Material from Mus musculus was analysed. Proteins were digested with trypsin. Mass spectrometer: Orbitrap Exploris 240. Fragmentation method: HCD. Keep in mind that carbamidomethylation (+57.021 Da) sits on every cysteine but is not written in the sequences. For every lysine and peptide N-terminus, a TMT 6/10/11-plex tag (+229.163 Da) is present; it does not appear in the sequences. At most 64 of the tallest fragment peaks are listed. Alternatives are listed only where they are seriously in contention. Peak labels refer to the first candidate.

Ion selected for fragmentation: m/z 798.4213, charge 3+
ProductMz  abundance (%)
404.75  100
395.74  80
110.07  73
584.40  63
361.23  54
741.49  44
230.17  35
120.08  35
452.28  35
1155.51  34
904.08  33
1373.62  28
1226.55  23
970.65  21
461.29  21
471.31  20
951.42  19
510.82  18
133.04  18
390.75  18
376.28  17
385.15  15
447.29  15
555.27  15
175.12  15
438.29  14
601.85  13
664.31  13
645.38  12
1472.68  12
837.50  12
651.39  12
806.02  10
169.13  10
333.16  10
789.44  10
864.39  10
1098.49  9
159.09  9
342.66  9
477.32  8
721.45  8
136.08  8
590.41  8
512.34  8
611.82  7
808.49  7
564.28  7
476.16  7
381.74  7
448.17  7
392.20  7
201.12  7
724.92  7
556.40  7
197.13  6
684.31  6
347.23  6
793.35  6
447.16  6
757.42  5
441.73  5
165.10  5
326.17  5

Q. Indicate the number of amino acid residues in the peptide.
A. The peptide has 20 residues.

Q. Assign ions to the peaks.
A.
m/z 110.07: imm(H)
m/z 120.08: imm(F)
m/z 133.04: imm(C(cam))
m/z 175.12: y1
m/z 201.12: int(SI)
m/z 230.17: whole tag
m/z 361.23: b5 2+
m/z 395.74: b6-H2O 2+
m/z 404.75: b6 2+
m/z 447.16: y3-NH3
m/z 452.28: b7-H2O 2+
m/z 461.29: b7 2+
m/z 471.31: b3
m/z 510.82: b8 2+
m/z 556.40: a4
m/z 584.40: b4
m/z 664.31: y5
m/z 721.45: b5
m/z 793.35: y6
m/z 808.49: b6
m/z 864.39: y7
m/z 951.42: y8
m/z 1098.49: y9
m/z 1155.51: y10
m/z 1226.55: y11
m/z 1373.62: y12
m/z 1472.68: y13

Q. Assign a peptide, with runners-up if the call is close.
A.
* LGALHSIVFAGFSAESLCER (high, 99%)

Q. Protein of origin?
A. Acetyl-coenzyme A synthetase, cytoplasmic (Acss2, Q9QXG4), residues 183 to 202; it is shared, with other genes numbering 1.